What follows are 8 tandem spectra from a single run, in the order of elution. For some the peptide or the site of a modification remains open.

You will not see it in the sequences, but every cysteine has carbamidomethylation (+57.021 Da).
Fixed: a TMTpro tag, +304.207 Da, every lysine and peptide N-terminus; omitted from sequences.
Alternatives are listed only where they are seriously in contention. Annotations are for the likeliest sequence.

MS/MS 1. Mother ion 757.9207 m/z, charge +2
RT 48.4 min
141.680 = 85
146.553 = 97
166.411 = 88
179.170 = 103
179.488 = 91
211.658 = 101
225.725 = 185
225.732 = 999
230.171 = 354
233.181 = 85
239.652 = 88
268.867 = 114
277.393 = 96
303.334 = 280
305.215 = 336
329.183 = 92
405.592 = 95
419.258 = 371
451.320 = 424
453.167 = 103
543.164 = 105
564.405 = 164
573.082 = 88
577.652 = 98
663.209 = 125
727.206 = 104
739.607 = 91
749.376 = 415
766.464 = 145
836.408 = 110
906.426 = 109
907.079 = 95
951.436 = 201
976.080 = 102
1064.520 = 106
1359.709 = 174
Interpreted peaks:
- 451.320: y1 +K
- 564.405: y2 +L
- 766.464: y4 +SD
- 419.258: b1 +N
- 749.376: b4 +SQD
- 836.408: b5 +S
- 951.436: b6 +D
- 1064.520: b7 +L
- 305.215: cleaved tag
Proposed peptides:
#1 NSQDSDLK, 0.80
Observed mass: 1513.827 Da

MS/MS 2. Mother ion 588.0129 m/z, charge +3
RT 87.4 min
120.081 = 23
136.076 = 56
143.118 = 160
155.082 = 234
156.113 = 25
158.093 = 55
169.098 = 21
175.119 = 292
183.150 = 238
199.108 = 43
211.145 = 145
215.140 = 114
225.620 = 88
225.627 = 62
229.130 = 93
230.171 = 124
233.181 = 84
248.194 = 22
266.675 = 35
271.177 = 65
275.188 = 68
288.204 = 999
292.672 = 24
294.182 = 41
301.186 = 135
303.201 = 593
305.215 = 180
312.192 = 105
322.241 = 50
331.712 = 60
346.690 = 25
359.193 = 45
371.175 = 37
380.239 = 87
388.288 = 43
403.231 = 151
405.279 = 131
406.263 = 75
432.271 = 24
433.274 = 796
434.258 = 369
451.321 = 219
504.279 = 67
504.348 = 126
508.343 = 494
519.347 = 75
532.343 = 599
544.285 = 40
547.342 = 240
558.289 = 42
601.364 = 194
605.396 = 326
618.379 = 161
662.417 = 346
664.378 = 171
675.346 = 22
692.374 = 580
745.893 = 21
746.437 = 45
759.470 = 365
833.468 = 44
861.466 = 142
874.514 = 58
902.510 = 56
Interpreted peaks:
- 451.321: y1 +K
- 508.343: y2 +G
- 605.396: y3 +P
- 303.201: y3²⁺
- 662.417: y4 +G
- 331.712: y4²⁺
- 759.470: y5 +P
- 380.239: y5²⁺
- 433.274: b1 +Q
- 532.343: b2 +V
- 692.374: b3 +C
- 902.510: b5 +PL
- 675.346: b3-NH3
- 405.279: a1
- 504.348: a2
- 664.378: a3
- 874.514: a5
- 155.082: int(PG)
- 183.150: int(PL-CO)
- 199.108: int(TP)
- 211.145: int(PL)
- 215.140: int(LT)
- 294.182: int(PLT-H2O)
- 312.192: int(PLT)
- 371.175: int(CPL)
- 305.215: cleaved tag
Proposed peptides:
#1 QVCPLTPGPGK, 0.99
Mods: only the fixed ones; Intensity explained: 59%; Observed mass: 1761.017 Da

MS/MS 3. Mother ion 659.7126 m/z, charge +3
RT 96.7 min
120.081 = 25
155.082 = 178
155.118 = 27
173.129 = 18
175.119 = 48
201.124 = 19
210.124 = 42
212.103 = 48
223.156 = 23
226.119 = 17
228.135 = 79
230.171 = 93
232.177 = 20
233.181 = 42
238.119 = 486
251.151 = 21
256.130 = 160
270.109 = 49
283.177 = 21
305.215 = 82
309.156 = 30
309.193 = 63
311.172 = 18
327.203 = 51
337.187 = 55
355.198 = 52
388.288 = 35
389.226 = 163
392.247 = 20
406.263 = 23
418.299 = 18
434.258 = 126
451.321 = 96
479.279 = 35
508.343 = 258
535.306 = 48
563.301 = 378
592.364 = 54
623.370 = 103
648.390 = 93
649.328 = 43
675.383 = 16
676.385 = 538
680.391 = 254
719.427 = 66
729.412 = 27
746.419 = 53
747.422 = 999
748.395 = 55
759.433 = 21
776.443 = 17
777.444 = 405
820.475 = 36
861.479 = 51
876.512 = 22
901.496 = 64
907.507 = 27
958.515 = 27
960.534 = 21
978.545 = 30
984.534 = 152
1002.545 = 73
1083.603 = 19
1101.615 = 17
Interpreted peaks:
- 451.321: y1 +K
- 508.343: y2 +G
- 623.370: y3 +D
- 680.391: y4 +G
- 777.444: y5 +P
- 389.226: y5²⁺
- 876.512: y6 +V
- 434.258: b1 +E
- 563.301: b2 +E
- 676.385: b3 +I
- 747.422: b4 +A
- 901.496: b6 +PG
- 1002.545: b7 +T
- 1101.615: b8 +V
- 759.433: y5-H2O
- 729.412: b4-H2O
- 984.534: b7-H2O
- 1083.603: b8-H2O
- 406.263: a1
- 535.306: a2
- 648.390: a3
- 719.427: a4
- 155.082: int(PG)
- 173.129: int(TV-CO)
- 201.124: int(TV)
- 226.119: int(APG)
- 238.119: int(PGT-H2O)
- 256.130: int(PGT)
- 270.109: int(PGD)
- 355.198: int(PGTV)
- 305.215: cleaved tag
Proposed peptides:
#1 EEIAPGTVVPGDGK, 0.99
Mods: only the fixed ones; Intensity explained: 80%; Observed mass: 1976.116 Da

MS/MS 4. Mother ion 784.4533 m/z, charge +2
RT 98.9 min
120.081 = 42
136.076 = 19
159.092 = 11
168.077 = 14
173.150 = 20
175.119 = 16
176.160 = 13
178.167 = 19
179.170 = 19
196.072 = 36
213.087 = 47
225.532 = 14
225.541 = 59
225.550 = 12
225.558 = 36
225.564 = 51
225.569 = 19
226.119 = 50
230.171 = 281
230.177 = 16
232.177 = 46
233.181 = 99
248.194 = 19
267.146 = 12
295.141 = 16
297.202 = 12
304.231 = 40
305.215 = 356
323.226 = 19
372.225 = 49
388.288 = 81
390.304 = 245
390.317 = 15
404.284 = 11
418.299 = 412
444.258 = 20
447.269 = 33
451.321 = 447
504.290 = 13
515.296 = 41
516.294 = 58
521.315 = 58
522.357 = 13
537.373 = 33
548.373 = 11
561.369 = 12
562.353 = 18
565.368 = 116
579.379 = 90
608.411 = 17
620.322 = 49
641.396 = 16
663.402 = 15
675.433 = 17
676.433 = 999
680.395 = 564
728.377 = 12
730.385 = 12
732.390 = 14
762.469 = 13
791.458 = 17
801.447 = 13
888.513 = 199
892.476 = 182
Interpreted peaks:
- 451.321: y1 +K
- 579.379: y2 +Q
- 676.433: y3 +P
- 791.458: y4 +D
- 888.513: y5 +P
- 418.299: b1 +L
- 565.368: b2 +F
- 680.395: b3 +D
- 892.476: b5 +PD
- 561.369: y2-H2O
- 562.353: y2-NH3
- 390.304: a1
- 537.373: a2
- 213.087: int(DP)
- 226.119: int(PQ)
- 120.081: immonium F
- 305.215: cleaved tag
Proposed peptides:
#1 LFDPDPQK, 0.95
Mods: only the fixed ones; Intensity explained: 72%; Observed mass: 1566.892 Da

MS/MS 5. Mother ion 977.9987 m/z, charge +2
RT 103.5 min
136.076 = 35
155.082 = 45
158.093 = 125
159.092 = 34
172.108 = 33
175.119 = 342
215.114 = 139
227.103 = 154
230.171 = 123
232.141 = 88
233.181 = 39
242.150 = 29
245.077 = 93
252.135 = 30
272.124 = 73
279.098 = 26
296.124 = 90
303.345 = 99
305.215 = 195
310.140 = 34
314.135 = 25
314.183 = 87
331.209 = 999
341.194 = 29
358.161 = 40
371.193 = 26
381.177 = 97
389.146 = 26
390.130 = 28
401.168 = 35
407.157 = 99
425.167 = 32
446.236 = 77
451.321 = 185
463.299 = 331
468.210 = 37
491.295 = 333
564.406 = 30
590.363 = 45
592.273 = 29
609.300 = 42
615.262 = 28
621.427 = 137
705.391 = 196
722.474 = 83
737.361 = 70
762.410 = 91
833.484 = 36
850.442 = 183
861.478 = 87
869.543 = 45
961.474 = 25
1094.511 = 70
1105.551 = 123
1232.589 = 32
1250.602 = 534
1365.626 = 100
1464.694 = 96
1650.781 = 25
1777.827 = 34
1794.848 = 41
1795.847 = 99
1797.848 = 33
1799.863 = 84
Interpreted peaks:
- 175.119: y1 +R
- 232.141: y2 +G
- 331.209: y3 +V
- 446.236: y4 +D
- 609.300: y5 +Y
- 737.361: y6 +Q
- 850.442: y7 +I
- 1094.511: y9 +DE
- 1250.602: y11 +GV
- 1365.626: y12 +D
- 1464.694: y13 +V
- 491.295: b1 +W
- 590.363: b2 +V
- 705.391: b3 +D
- 762.410: b4 +G
- 861.478: b5 +V
- 1105.551: b7 +DE
- 158.093: y1-NH3
- 215.114: y2-NH3
- 314.183: y3-NH3
- 592.273: y5-NH3
- 961.474: y8-H2O
- 1232.589: y11-H2O
- 463.299: a1
- 833.484: a5
- 242.150: int(IQ)
- 245.077: int(DE)
- 272.124: int(VDG)
- 279.098: int(YD)
- 358.161: int(DEI)
- 371.193: int(EIQ)
- 401.168: int(GVDE)
- 407.157: int(QYD)
- 136.076: immonium Y
- 159.092: immonium W
- 305.215: cleaved tag
Proposed peptides:
#1 WVDGVDEIQYDVGR, 0.99
Mods: only the fixed ones; Intensity explained: 74%; Observed mass: 1953.983 Da

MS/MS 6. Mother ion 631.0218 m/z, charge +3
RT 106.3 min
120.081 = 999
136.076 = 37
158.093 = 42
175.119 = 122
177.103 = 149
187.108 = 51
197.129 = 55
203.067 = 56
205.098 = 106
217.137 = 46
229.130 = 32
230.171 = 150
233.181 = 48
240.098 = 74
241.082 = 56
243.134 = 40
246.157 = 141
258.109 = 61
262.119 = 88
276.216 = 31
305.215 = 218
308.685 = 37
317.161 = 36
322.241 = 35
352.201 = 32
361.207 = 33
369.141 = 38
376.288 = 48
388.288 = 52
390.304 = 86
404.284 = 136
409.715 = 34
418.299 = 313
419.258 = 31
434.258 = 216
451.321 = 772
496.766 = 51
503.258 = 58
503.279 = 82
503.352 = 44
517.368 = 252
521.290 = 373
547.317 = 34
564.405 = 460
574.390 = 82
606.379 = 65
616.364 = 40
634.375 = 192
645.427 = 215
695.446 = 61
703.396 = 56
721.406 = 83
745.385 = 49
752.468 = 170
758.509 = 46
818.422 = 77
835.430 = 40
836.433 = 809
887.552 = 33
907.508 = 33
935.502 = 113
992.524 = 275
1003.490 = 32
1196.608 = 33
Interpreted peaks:
- 451.321: y1 +K
- 564.405: y2 +L
- 695.446: y3 +M
- 752.468: y4 +G
- 434.258: b1 +E
- 521.290: b2 +S
- 634.375: b3 +I
- 721.406: b4 +S
- 836.433: b5 +D
- 935.502: b6 +V
- 992.524: b7 +G
- 1196.608: b9 +FG
- 503.279: b2-H2O
- 616.364: b3-H2O
- 703.396: b4-H2O
- 818.422: b5-H2O
- 606.379: a3
- 907.508: a6
- 177.103: int(GF-CO)
- 203.067: int(SD)
- 205.098: int(GF)
- 262.119: int(GFG)
- 120.081: immonium F
- 305.215: cleaved tag
Proposed peptides:
#1 ESISDVGFGMLK, 0.99
Mods: only the fixed ones; Intensity explained: 66%; Observed mass: 1890.044 Da
Likely interfering peptide: IVQLEEQIEQEAR, charge 3, m/z 630.35; its peaks: y1 175.119, y2 246.157, y4 503.258, b2 517.368, b3 645.427, y6 745.385, b4 758.509, b5 887.552

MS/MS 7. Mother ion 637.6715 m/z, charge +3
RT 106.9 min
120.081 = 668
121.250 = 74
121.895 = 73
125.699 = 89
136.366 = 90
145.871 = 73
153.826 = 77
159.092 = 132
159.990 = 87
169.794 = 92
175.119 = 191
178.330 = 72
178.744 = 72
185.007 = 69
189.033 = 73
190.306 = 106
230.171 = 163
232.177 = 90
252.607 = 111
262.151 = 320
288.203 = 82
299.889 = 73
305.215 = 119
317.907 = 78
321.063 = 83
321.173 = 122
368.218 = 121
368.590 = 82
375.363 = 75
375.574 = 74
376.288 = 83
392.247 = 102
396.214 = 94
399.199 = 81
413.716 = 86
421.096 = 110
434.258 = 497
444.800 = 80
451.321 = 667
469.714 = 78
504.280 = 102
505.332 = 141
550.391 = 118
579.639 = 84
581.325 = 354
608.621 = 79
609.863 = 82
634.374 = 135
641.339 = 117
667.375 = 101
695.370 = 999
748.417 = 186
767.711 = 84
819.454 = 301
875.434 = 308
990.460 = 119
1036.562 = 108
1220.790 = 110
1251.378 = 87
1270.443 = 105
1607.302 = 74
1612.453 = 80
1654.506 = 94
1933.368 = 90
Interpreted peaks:
- 175.119: y1 +R
- 262.151: y2 +S
- 504.280: y4 +LE
- 641.339: y5 +H
- 321.173: y5²⁺
- 875.434: y7 +FS
- 990.460: y8 +D
- 434.258: b1 +E
- 581.325: b2 +F
- 695.370: b3 +N
- 1036.562: b6 +LLD
- 667.375: a3
- 120.081: immonium F
- 305.215: cleaved tag
Proposed peptides:
#1 EFNLLDFSHLESR, 0.99
Mods: only the fixed ones; Intensity explained: 43%; Observed mass: 1909.993 Da

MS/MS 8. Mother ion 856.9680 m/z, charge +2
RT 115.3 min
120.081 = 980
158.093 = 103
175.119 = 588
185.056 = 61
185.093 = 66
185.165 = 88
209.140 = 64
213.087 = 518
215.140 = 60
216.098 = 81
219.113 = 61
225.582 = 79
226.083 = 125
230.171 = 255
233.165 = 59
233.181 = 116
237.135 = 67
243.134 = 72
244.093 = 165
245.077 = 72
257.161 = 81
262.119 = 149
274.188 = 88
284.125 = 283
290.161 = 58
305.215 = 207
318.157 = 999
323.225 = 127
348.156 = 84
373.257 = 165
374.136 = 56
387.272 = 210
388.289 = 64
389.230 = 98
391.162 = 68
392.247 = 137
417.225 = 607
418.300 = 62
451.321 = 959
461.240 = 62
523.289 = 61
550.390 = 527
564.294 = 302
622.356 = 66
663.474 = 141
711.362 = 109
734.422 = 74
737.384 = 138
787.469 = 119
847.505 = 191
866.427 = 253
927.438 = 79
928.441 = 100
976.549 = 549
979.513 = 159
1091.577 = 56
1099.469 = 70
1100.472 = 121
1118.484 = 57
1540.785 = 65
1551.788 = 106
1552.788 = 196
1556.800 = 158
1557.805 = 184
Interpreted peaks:
- 175.119: y1 +R
- 274.188: y2 +V
- 387.272: y3 +I
- 734.422: y6 +FAE
- 847.505: y7 +L
- 976.549: y8 +E
- 1091.577: y9 +D
- 392.247: b1 +S
- 523.289: b2 +M
- 622.356: b3 +V
- 737.384: b4 +D
- 866.427: b5 +E
- 979.513: b6 +L
- 158.093: y1-NH3
- 257.161: y2-NH3
- 348.156: int(FAE)
- 461.240: int(ELFA)
- 120.081: immonium F
- 305.215: cleaved tag
Proposed peptides:
#1 SMVDELFAEIVR, 0.99
Mods: only the fixed ones; Intensity explained: 34%; Observed mass: 1711.921 Da

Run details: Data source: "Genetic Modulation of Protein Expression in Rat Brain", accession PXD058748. The sample was obtained from Rattus norvegicus. Conditions of this sample: material: whole brain. The digesting enzyme was trypsin. Mass spectrometer Orbitrap Fusion, fragmentation HCD.